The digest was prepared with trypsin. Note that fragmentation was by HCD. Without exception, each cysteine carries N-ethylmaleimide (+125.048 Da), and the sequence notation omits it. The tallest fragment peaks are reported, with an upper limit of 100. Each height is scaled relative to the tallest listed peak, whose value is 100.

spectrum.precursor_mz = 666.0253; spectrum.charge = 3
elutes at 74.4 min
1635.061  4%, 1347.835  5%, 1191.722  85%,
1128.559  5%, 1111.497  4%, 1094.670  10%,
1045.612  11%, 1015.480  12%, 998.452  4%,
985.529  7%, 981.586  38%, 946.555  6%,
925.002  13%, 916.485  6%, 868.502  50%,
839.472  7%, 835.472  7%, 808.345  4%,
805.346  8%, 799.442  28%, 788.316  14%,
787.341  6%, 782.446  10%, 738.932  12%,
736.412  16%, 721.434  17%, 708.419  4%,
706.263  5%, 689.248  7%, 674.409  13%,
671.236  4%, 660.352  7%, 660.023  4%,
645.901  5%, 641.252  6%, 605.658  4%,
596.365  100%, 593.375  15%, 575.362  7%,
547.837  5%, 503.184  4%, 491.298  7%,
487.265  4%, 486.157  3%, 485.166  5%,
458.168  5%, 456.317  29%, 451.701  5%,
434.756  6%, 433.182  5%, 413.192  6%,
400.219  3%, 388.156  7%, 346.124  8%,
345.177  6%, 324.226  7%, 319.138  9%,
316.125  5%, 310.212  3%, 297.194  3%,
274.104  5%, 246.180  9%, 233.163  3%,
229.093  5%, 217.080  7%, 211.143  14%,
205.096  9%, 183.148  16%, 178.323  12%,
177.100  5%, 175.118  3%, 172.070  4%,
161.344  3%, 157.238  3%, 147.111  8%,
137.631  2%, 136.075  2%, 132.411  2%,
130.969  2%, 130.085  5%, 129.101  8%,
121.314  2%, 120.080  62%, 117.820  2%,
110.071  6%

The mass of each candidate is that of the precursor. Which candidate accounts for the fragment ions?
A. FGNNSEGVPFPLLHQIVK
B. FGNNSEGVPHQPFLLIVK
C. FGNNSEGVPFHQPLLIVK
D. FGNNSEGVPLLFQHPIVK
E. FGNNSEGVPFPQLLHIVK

D, namely FGNNSEGVPLLFQHPIVK.

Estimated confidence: 0.99
Fragment ions: 596.365 [y10++], 1191.722 [y10], 120.080 [imm(F)], 868.502 [y7], 981.586 [y8], 456.317 [y4], 721.434 [y6], 183.148 [internal-PL-CO], 736.412 [internal-PLLFQH], 593.375 [y5], 788.316 [b8-NH3], 211.143 [internal-PL], 674.409 [y12++], 925.002 [y17++], 738.932 [y13++], 1015.480 [b10], 782.446 [y14++], 1094.670 [y9], 205.096 [b2], 246.180 [y2], 319.138 [b3], 147.111 [y1], 805.346 [b8], 129.101 [y1-H2O], 217.080 [internal-SE], 491.298 [y8++], 839.472 [y15++], 660.352 [precursor-NH3+++], 689.248 [b7-NH3], 324.226 [internal-PLL], 434.756 [y7++], 110.071 [imm(H)], 916.485 [b17-H2O++], 413.192 [internal-FQH], 787.341 [b8-H2O], 274.104 [internal-SEG], 229.093 [internal-NN], 547.837 [y9++], 645.901 [y11++], 433.182 [b4], 130.085 [y1-NH3], 1128.559 [b11], 177.100 [a2], 316.125 [internal-NNS], 503.184 [b5-NH3], 660.023 [precursor-H2O+++], 998.452 [b10-NH3], 172.070 [internal-GN], 297.194 [y5++], 310.212 [internal-VPL]